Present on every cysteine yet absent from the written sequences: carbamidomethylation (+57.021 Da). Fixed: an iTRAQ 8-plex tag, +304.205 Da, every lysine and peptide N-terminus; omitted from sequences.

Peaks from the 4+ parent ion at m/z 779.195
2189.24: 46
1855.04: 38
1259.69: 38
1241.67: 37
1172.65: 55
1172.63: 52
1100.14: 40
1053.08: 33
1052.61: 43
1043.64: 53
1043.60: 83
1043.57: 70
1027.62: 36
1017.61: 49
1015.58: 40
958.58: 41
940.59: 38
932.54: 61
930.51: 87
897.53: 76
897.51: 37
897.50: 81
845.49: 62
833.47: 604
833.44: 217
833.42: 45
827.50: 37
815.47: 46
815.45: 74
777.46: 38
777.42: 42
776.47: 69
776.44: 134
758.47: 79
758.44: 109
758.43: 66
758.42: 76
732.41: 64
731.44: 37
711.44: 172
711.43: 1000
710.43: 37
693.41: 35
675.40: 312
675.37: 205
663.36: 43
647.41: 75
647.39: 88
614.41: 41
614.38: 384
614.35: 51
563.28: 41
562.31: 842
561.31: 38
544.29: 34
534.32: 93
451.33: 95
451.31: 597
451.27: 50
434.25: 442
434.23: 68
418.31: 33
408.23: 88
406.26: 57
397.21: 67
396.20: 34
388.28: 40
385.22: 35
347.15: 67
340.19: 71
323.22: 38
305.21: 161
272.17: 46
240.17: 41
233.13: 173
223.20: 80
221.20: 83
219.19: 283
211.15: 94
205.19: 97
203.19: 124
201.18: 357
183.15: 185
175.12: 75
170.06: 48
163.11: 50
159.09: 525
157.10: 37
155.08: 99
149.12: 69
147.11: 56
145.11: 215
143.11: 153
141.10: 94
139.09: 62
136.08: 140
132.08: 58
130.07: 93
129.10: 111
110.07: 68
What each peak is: y1 +K 451.31; y2 +Y 614.38; y3 +P 711.43; y4 +W 897.51; b1 +E 434.25; b2 +Q 562.31; b3 +I 675.40; b4 +T 776.44; b5 +G 833.47; b6 +P 930.51; b7 +L 1043.60; b8 +E 1172.65; b9 +S 1259.69; b14(2+) 1052.61; b4-H2O 758.43; b5-H2O 815.45; b9-H2O 1241.67; b15-H2O(2+) 1100.14; a1 406.26; a2 534.32; a3 647.41; int(PL-CO) 183.15; int(PL) 211.15; int(PLE) 340.19; int(GPLE) 397.21; int(PIKD) 758.47; Imm-Y 136.08; Imm-W 159.09; cleaved tag 305.21
Top hit: EQITGPLESPIKDSLWPYK
Reliability: almost certain
Chemical formula: C123[13C]21H229N32[15N]3O40
Calculated mass: 3112.7577 Da
Share of listed intensity explained: 54%
Backbone bonds with an ion: 14 of 18
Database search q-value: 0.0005
Protein: Deoxynucleoside triphosphate triphosphohydrolase SAMHD1 (SAMHD1, A0ABI8AJ15)
Position in protein: 270-288
Taxon: Felis catus
Neutral mass: 3112.751 Da
Residues the ladder does not order: P10-S14

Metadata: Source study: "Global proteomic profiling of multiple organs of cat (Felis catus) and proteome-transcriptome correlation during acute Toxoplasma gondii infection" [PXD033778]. Sample from Felis catus. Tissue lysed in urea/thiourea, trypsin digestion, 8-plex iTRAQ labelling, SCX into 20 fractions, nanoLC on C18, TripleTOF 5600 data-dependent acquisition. Sample conditions: time: 7 days post-infection. Digested with trypsin. Instrument: TripleTOF 5600.